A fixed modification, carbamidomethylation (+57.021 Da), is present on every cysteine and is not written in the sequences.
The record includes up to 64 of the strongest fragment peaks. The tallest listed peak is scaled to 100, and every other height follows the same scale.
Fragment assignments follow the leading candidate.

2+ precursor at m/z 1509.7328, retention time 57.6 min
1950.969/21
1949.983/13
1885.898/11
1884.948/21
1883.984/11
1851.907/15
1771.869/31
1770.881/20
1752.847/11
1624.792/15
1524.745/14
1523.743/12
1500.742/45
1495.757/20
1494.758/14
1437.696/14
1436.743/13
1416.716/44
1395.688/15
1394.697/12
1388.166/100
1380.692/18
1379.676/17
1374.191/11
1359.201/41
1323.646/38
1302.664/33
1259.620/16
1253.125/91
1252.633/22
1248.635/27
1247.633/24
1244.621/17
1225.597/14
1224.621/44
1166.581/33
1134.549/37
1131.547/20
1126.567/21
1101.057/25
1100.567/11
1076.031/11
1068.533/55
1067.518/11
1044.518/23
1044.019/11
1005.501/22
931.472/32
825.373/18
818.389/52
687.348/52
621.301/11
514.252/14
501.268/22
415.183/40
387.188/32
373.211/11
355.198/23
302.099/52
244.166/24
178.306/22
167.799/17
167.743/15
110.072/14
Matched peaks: b24++ = 1388.166, y21++ = 1253.125, y8 = 1068.533, y6 = 818.389, y5 = 687.348, b3 = 302.099, p-H2O++ = 1500.742, y20++ = 1224.621, y24++ = 1416.716, y23++ = 1359.201, b4 = 415.183, b23++ = 1323.646, b11 = 1134.549, y22++ = 1302.664, b21++ = 1166.581, y7 = 931.472, a4 = 387.188, y14 = 1771.869, y10-H2O = 1248.635, b20++ = 1101.057, y2 = 244.166, b12 = 1247.633, y3-H2O = 355.198, b19++ = 1044.518, y4 = 501.268, b10 = 1005.501, b18 = 1950.969, y18++ = 1126.567, y15 = 1884.948, y12 = 1495.757, b24-NH3++ = 1379.676, y21-NH3++ = 1244.621, b22++ = 1259.620, y13 = 1624.792, b17 = 1851.907, b5 = 514.252, H immonium = 110.072, b14 iso1 = 1524.745, b14 = 1523.743, b13 = 1394.697, b16 = 1752.847, y17++ = 1076.031, y3 = 373.211, y17-NH3++ = 1067.518
Peptide call: ADDIVGPVTHEIFENN(deam)VVHLMWQEPK
Confidence in the match: tentative, 60%
Competing matches: ADDIVGPVTHEIFEN(deam)NVVHLMWQEPK (doubtful, 35%)
Positional isomers that this scan does not fully resolve.
Protein: Insulin receptor (INSR, P06213)

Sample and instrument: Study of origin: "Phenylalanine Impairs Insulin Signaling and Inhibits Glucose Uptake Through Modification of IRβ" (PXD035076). Organism of origin: Homo sapiens. Sample conditions: strain: HepG2; material: cells; genotype: ectopic expression of FLAG-tagged insulin receptor; extract: anti-FLAG immunoprecipitation of insulin receptor, on-bead trypsin digest. The proteins were cleaved with trypsin. Acquisition: HCD on Orbitrap Fusion Lumos.